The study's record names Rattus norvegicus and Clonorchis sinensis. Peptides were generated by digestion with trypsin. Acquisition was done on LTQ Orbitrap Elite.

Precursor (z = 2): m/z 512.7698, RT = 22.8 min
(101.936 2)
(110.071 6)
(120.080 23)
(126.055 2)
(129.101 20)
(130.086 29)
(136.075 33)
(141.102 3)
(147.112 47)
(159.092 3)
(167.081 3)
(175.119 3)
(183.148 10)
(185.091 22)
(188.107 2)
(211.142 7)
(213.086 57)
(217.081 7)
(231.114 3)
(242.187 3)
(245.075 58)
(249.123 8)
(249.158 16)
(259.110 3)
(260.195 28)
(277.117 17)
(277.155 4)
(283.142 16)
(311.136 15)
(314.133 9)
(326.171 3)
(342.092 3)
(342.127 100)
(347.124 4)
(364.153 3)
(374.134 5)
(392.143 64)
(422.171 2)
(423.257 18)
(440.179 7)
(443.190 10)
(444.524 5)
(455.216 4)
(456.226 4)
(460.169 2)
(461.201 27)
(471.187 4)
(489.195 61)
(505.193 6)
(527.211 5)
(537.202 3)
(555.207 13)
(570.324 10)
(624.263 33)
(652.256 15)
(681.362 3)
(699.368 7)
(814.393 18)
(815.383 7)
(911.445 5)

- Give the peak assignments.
  Imm-F (120.080), y1-H2O (129.101), y1-NH3 (130.086), Imm-Y (136.075), y1 (147.112), a2 (183.148), b2 (211.142), y2 (260.195), y4-NH3++ (277.155), b3 (326.171), internal-PDE (342.127), internal-DEF-H2O (374.134), internal-DEF (392.143), internal-EFY-H2O (422.171), y3 (423.257), internal-EFY (440.179), y7++ (456.226), internal-PDEF (489.195), internal-DEFY (555.207), y4 (570.324), internal-PDEFY (652.256), y5-H2O (681.362), y5 (699.368), y6 (814.393), y7 (911.445)

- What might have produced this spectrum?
  IPDEFYIK (confidence 0.99)

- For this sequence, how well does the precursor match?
  Since the calculated m/z is 512.7711, the error works out to -2.6 ppm.

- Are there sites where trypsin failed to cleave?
  The peptide contains none.

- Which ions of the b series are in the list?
  b2 and b3.

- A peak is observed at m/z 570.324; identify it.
  m/z 570.324 is labelled y4, which refers to the last 4 residues (FYIK), charge 1+.